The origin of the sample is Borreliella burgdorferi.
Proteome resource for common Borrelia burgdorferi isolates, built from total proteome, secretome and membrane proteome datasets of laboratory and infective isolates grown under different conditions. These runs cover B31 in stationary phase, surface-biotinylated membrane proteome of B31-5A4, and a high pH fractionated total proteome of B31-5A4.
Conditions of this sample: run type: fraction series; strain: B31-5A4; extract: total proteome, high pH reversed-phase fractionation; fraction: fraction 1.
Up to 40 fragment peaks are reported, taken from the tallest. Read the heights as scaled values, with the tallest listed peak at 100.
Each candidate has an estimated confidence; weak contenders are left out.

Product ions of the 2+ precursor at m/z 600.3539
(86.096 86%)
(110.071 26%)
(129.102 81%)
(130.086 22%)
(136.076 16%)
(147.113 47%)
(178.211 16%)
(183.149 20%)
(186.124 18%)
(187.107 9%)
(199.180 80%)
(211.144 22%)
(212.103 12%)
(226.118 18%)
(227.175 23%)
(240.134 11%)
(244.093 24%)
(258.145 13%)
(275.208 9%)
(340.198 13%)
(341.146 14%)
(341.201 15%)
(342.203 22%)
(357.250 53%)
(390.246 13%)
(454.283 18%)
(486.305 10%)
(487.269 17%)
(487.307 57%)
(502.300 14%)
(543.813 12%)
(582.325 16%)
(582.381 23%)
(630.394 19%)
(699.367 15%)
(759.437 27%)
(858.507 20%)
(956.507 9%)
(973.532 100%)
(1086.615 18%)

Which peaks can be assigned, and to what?
86.096 is imm(L/I), 129.102 is y1-H2O+, 130.086 is y1-NH3+, 147.113 is y1+, 199.180 is a2+, 227.175 is b2+, 258.145 is y2-NH3+, 342.203 is b3+, 487.269 is y8++, 502.300 is y4+, 543.813 is y9++, 630.394 is y5+, 759.437 is y6+, 858.507 is y7+, 956.507 is y8-NH3+, 973.532 is y8+, 1086.615 is y9+

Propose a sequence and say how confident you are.
LIN[+0.9840]VEKNLQK, confident, 99%

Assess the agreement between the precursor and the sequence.
By calculation the m/z is 600.3533, which means an error of +0.9 ppm.